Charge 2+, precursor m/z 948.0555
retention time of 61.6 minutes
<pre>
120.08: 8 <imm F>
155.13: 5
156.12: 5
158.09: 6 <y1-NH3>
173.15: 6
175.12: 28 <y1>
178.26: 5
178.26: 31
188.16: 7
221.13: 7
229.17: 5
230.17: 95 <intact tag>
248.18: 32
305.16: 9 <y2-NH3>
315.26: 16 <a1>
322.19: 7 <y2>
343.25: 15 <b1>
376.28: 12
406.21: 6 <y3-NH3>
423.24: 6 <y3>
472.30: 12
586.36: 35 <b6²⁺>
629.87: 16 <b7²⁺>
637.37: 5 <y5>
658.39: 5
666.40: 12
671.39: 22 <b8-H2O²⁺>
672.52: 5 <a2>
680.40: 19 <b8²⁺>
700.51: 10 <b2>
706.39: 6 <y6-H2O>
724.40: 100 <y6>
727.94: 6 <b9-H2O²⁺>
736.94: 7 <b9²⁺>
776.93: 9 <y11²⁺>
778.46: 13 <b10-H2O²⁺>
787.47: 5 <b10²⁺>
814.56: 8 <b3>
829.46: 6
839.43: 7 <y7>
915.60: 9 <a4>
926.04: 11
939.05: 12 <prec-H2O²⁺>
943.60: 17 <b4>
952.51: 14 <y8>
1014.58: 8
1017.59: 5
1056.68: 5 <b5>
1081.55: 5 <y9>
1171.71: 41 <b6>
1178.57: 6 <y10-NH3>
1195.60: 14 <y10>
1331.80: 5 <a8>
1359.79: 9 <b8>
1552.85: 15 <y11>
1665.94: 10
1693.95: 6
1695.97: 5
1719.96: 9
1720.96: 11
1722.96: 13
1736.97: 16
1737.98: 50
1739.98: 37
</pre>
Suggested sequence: (+229.16)-IK(+229.16)NEIDSTLTFR [confident]
Formula: C79[13C]8H145N19[15N]2O25
Share of listed intensity explained: 65%
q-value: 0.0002
Stretches of unproven order: none

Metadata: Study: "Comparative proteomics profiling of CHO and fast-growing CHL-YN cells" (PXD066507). The sample originates from Cricetulus griseus. Recorded for this sample: tmt channels: CHO-K1-IgG cells, CHL-YN-IgG cells, lung tissue (triplicates); fraction: 12. Proteins were subjected to digestion with trypsin. The measurements used Orbitrap Fusion Lumos as the mass spectrometer and HCD for fragmentation.